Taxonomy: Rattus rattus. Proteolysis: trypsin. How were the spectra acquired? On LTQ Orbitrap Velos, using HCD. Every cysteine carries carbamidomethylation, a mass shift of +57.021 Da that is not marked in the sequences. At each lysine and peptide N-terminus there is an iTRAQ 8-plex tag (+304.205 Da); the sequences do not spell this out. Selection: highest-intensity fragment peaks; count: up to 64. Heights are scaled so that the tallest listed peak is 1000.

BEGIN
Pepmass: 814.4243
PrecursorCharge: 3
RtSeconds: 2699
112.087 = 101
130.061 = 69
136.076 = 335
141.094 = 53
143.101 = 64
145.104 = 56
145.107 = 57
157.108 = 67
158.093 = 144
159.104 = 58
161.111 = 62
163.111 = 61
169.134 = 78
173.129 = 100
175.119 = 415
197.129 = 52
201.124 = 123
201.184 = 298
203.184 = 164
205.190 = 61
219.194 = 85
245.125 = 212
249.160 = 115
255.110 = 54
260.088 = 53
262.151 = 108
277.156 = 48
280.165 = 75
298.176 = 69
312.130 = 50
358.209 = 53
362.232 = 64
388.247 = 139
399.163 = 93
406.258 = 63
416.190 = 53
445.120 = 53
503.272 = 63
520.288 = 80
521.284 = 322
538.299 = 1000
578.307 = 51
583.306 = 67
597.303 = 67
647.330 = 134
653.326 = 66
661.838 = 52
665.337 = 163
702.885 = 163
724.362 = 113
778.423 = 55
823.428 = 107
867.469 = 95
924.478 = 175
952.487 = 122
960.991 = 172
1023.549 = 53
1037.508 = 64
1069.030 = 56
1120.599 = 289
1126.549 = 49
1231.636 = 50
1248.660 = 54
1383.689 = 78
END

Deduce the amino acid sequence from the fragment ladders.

Neutral precursor mass: 2440.251 Da, from m/z 814.4243 at charge 3+.

The y series is read from the C-terminus and starts from water plus a proton (19.018):
y1 175.119: +156.101 = R
y2 262.151: +87.032 = S
y4 538.299: +276.148 = a gap consistent with L/I + Y
y5 653.326: +115.027 = D
y6 724.362: +71.036 = A
y7 823.428: +99.066 = V
y8 924.478: +101.050 = T
y9 1023.549: +99.071 = V
y10 1120.599: +97.050 = P
y11 1248.660: +128.061 = Q
Beyond the last y ion, up to the whole peptide (MH+): 1192.60 = an unread stretch

In the b series, reading runs from the N-terminus and begins at a proton (1.007):
b1 406.258: +405.251 = T with the terminal +304.21
b2 521.284: +115.026 = D
b3 578.307: +57.023 = G
b4 665.337: +87.030 = S
b5 778.423: +113.086 = L/I
b 1037.508: +259.085 = a gap consistent with C(+57.02) + V, or M + Q

Between the cleavages of b 1037.508 and y 1248.660, by the precursor mass: 156.10 = R

The steps fix TDGSL<gap 259.085>RQPVTVAD<gap 276.148>SR, where a mass stands for residues that they leave open. L stands for leucine or isoleucine, which have the same mass.

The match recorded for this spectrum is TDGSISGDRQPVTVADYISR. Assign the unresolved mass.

Gap 259.085 -> SGD (259.080)
Gap 276.148 -> YI (276.147)
Total: 2440.250 Da calculated, 2440.251 Da from the precursor.

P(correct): 99%
Annotation: y4 (538.299), y1 (175.119), imm. Y (136.076), b2 (521.284), y10 (1120.599), y2-NH3 (245.125), y8 (924.478), y18++ (960.991), b4 (665.337), y12++ (702.885), y1-NH3 (158.093), b4-H2O (647.330), internal SI (201.124), b16++ (952.487), internal YI-CO (249.160), y6 (724.362), y2 (262.151), y7 (823.428), imm. R-NH3 (112.087), internal SI-CO (173.129), y4-H2O (520.288), internal PV-CO (169.134), internal PVT-H2O (280.165), internal PVT (298.176), y1-H2O (157.108), internal PVTVAD (583.306), b9++ (597.303), y5 (653.326), b8 (1037.508), b1 (406.258), b2-H2O (503.272), b5 (778.423), y11 (1248.660), internal SGDR (416.190), y3-NH3 (358.209), internal DGS (260.088), y9 (1023.549), internal PV (197.129), b3 (578.307), y11-NH3 (1231.636), internal YI (277.156)